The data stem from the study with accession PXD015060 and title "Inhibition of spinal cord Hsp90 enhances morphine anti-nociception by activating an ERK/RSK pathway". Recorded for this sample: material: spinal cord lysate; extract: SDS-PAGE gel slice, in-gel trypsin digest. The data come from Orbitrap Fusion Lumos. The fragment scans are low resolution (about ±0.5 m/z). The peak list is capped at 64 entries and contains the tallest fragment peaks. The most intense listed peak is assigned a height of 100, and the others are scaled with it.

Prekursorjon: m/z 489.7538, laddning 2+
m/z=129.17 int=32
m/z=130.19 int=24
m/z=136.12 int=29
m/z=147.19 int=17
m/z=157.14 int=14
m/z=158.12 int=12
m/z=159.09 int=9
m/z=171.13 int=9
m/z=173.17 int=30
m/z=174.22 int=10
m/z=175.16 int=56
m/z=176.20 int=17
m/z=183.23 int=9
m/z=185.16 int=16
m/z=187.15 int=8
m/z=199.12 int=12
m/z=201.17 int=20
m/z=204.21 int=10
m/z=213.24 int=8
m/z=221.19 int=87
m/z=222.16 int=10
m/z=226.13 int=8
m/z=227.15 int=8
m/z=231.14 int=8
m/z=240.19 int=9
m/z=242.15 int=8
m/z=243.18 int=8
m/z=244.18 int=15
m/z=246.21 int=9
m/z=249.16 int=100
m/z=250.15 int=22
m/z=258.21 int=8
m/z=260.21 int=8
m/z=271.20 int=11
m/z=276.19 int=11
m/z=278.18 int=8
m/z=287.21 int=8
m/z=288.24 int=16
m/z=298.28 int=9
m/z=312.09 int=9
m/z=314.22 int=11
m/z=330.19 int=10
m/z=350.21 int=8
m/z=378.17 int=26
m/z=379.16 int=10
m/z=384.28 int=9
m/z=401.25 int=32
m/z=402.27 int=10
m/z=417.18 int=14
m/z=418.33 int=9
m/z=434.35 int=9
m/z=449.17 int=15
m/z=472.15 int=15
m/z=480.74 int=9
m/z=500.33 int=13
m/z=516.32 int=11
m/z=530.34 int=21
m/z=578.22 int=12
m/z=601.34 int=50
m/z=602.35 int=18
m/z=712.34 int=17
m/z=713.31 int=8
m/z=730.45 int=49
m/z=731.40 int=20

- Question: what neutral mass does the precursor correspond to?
  In daltons, 977.493, from (m/z − 1.00728) × 2.

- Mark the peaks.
  157.14 → y1-H2O
175.16 → y1
221.19 → a2
231.14 → b2-H2O
249.16 → b2
271.20 → y2-NH3
288.24 → y2
350.21 → a3
378.17 → b3
384.28 → y3-NH3
401.25 → y3
402.27 → y3 isotope
434.35 → y7++
449.17 → b4
480.74 → precursor-H2O++
530.34 → y4
578.22 → b5
601.34 → y5
602.35 → y5 isotope
730.45 → y6
731.40 → y6 isotope

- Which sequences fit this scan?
  [-17.0265]-QHEAELLR
Probability: 0.99